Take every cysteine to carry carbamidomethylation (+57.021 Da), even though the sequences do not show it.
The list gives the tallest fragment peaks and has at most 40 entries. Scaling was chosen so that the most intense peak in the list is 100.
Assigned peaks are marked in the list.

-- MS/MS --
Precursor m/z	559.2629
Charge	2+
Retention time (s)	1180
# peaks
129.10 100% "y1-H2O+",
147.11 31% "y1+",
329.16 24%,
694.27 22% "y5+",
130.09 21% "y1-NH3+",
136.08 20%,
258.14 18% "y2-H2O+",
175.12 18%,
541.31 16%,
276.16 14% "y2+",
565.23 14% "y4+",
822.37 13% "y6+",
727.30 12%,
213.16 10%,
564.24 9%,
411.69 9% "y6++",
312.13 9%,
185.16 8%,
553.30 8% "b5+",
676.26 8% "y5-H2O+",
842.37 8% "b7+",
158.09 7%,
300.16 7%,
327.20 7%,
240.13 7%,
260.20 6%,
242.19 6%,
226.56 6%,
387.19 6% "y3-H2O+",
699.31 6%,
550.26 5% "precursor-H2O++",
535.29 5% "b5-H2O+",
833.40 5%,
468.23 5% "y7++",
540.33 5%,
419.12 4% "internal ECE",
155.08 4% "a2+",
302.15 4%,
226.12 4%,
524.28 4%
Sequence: (-17.03)-QALKECEEK
Estimated confidence: very high, 99%
Also possible: n/a
Bond coverage: 6 of 8 | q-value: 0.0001 | Source protein: Pseudouridine-5'-phosphate glycosidase (psuG, H9UDN8) | Organism: Fervidobacterium pennivorans | Residues the ladder does not order: Q1-A2, C6-E7

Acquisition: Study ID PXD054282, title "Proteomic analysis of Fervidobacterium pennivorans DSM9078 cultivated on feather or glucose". The sample under study is from Fervidobacterium pennivorans DSM 9078. Sample details: strain: DSM 9078; genome: CP003260. The protease here was trypsin. Measurements were performed with Orbitrap Exploris 480 as the instrument.